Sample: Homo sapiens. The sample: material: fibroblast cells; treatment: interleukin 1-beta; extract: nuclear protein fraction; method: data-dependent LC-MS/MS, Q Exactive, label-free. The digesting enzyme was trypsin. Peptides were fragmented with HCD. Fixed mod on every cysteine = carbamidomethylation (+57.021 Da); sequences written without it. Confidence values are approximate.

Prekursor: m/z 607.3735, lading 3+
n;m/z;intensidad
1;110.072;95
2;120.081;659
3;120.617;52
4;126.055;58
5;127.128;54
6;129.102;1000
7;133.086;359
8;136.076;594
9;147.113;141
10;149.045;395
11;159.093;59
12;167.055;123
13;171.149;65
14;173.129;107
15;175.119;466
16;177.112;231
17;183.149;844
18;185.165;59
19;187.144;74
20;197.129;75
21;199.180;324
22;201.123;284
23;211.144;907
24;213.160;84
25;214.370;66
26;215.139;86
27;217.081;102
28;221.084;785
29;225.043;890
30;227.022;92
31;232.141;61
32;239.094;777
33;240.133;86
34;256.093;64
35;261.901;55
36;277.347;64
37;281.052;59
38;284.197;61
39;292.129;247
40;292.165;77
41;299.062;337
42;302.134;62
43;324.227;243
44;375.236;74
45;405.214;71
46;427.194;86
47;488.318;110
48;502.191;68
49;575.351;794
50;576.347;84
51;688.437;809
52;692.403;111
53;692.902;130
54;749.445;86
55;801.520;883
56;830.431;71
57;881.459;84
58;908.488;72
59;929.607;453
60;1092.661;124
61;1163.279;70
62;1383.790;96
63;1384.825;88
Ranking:
#1 LPLISGFYKLLSITVR (very strong)
Modifications: none | Chemical formula: C88H146N20O21 | Calculated mass: 1819.0971 Da | Explained intensity: 53% | Taxon: Homo sapiens | Residues the ladder does not order: L1-P2, S5-F7, T14-V15
Identified fragments:
y1 175.119
y3 375.236
y4 488.318
y5 575.351
y6 688.437
y7 801.520
y8 929.607
y9 1092.661
y12 1383.790
y12(2+) 692.403
b2 211.144
b3 324.227
a2 183.149
internal-IS-CO 173.129
internal-IT-CO 187.144
internal-IT-H2O 197.129
internal-IS 201.123
internal-IT 215.139
internal-SGF 292.129
internal-YK 292.165
internal-ISGF 405.214
immonium F 120.081
immonium Y 136.076
y12(2+) isotope 692.902